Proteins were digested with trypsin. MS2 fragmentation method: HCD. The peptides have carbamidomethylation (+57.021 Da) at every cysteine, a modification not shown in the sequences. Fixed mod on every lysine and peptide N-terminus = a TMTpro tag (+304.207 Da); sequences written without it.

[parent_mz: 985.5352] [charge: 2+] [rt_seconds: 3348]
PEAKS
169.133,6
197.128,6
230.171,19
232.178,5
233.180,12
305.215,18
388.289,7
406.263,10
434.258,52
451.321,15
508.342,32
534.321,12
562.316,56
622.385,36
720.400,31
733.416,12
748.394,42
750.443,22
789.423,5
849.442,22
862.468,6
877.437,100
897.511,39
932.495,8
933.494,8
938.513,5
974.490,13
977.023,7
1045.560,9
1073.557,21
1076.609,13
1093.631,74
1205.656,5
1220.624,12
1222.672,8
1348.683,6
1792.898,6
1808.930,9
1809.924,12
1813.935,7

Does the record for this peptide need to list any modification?
The answer is no.

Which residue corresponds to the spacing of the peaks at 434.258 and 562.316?
Observed difference: 128.058. Matching residue: glutamine (Q). Residue mass: 128.059.

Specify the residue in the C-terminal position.
K = lysine.

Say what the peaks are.
m/z 451.321: y1
m/z 508.342: y2
m/z 622.385: y3
m/z 750.443: y4
m/z 897.511: y5
m/z 1093.631: y7
m/z 1222.672: y8
m/z 434.258: b1
m/z 562.316: b2
m/z 748.394: b3
m/z 877.437: b4
m/z 974.490: b5
m/z 1073.557: b6
m/z 1220.624: b7
m/z 1348.683: b8
m/z 733.416: y4-NH3
m/z 1076.609: y7-NH3
m/z 1205.656: y8-NH3
m/z 406.263: a1
m/z 534.321: a2
m/z 720.400: a3
m/z 849.442: a4
m/z 1045.560: a6
m/z 977.023: precursor-NH3²⁺
m/z 169.133: internal PV-CO
m/z 197.128: internal PV
m/z 305.215: tag ion

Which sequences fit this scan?
EQWEPVFQNGK - firm, 99%

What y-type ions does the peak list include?
y1, y2, y3, y4, y5, y7 and y8.

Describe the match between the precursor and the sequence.
The calculated value is m/z 985.5350, and the resulting error is +0.2 ppm.

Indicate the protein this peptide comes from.
Protein FRG1 (FRG1, Q14331), residues 136 to 146.

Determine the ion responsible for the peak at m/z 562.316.
m/z 562.316 = b2; the first 2 residues (EQ), charge 1+.